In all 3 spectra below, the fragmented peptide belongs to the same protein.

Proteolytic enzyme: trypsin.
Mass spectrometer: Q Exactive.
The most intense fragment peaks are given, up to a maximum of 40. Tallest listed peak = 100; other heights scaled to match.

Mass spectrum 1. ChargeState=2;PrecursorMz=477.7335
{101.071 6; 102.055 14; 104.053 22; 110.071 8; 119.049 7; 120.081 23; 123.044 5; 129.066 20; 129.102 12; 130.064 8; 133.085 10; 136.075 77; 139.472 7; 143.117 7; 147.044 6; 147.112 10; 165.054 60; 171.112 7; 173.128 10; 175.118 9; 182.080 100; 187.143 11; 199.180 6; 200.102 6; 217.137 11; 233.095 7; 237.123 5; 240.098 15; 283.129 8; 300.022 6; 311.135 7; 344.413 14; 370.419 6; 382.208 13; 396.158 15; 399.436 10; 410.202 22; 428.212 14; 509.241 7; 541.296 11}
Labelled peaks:
imm. Q 101.071
a1 102.055
imm. M 104.053
imm. Y 136.075
int. AV-CO 143.117
int. AV 171.112
y1 182.080
int. QA 200.102
int. MT 233.095
b2-H2O 240.098
y2 283.129
b3-H2O 311.135
y3-H2O 396.158
b4-H2O 410.202
b4 428.212
y4-H2O 509.241
b5 541.296
Putative peptide: EQAVLMTY
Match confidence: 98%

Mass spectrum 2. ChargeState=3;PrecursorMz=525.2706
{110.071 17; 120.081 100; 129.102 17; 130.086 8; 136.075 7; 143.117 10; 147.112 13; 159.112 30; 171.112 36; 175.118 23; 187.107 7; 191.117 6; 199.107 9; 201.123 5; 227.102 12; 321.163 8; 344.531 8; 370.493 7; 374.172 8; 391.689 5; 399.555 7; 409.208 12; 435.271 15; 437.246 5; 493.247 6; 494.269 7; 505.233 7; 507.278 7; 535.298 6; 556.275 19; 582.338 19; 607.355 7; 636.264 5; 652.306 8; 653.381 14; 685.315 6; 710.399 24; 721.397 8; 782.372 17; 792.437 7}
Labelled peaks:
imm. H 110.071
imm. F 120.081
y1-H2O 129.102
y1-NH3 130.086
int. GI-CO 143.117
y1 147.112
a2 159.112
int. GI 171.112
b2 187.107
int. PE-CO 199.107
int. PE 227.102
int. PEF 374.172
y6++ 391.689
y3 409.208
b4 437.246
b5 494.269
y4 556.275
b6 607.355
int. PEFFD 636.264
y5 685.315
b7 721.397
y6 782.372
b8 792.437
Putative peptide: SVLHGINAPEFFDK
Match confidence: 99%

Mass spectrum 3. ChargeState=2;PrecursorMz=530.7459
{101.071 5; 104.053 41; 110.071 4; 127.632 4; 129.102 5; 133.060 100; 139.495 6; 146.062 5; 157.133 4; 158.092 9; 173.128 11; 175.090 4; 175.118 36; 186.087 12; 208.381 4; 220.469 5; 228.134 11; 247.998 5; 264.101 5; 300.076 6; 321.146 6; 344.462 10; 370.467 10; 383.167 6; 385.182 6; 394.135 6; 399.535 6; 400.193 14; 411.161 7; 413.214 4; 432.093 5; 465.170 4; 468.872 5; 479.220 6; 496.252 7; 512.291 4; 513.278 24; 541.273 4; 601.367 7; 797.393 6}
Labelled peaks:
imm. M 104.053
y1 133.060
b2 228.134
y2 264.101
b4 413.214
a6 513.278
b6 541.273
b9 797.393
Putative peptide: INNAGAANAMN
Match confidence: 99%

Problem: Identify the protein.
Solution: Glycerol-3-phosphate acyltransferase (plsB, P58130, Escherichia coli).

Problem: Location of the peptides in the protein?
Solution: INNAGAANAMN (516-526), EQAVLMTY (601-608), SVLHGINAPEFFDK (740-753).

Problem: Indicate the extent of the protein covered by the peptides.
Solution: Residues covered: 33; residues in the protein: 807; coverage: 4%.